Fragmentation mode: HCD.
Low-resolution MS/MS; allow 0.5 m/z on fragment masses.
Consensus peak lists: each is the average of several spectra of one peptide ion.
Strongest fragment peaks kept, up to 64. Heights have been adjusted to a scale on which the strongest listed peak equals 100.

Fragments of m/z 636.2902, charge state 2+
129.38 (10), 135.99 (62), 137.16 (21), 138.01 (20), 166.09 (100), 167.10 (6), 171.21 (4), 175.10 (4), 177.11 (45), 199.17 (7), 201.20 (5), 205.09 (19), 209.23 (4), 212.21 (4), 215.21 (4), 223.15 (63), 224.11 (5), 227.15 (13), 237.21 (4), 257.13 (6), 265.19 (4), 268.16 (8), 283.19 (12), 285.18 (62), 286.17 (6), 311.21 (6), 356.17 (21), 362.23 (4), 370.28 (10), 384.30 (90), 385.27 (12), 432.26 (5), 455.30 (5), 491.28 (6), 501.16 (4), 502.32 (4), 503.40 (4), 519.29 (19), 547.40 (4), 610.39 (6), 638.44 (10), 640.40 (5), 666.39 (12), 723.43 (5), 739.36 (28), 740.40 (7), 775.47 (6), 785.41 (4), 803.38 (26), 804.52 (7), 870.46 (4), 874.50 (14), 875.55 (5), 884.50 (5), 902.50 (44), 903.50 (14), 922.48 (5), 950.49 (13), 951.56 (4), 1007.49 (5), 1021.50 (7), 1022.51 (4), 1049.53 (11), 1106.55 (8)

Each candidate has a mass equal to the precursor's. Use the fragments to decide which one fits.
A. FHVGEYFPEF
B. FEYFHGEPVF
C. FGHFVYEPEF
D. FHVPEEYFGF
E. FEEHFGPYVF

Answer: D

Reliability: very strong, 99%
Interpreted peaks:
166.09	y1
223.15	y2
370.28	y3
285.18	b2
384.30	b3
610.39	b5
739.36	b6
902.50	b7
1049.53	b8
205.09	y2-H2O
870.46	y7-H2O
268.16	b2-NH3
884.50	b7-H2O
257.13	a2
356.17	a3
874.50	a7
1021.50	a8
135.99	imm. Y
385.27	b3+i
740.40	b6+i
903.50	b7+i